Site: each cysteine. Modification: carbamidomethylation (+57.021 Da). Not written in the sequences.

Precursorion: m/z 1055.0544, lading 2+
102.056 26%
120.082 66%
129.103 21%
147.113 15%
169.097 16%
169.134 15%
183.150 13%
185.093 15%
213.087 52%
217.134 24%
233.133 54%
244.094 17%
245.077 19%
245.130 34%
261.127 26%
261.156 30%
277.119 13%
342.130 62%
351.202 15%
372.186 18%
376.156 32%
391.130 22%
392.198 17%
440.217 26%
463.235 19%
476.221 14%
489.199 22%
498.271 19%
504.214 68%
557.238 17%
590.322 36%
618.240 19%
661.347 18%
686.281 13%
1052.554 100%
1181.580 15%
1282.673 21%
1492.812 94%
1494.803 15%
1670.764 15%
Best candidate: M[+15.9949]IDAGIPIGLGTDDLLFFGK
Estimated probability: 0.90
Other possibilities: n/a
Formula: C97H153N21O29S; Calculated monoisotopic mass: 2108.0864 Da; Matched intensity: 42%; Bonds covered: 8 of 19; Precursor neutral mass: 2108.094 Da; Residues whose order the peaks leave open: M1-I2, A4-G5, P7-I8, G9-L16, F18-G19
Interpreted peaks: 120.082 [imm F]; 129.103 [y1-H2O]; 147.113 [y1]; 233.133 [a2]; 244.094 [int DAG]; 261.127 [b2]; 351.202 [y3]; 376.156 [b3]; 440.217 [b5-CH4SO]; 476.221 [a5]; 498.271 [y4]; 504.214 [b5]; 1282.673 [y12]; 1492.812 [y14]

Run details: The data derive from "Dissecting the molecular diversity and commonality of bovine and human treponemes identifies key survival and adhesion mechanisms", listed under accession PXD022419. Sample conditions: organism: Treponema sp. T19; material: cell pellet. Cleaved with trypsin. Analysis was carried out on Q Exactive.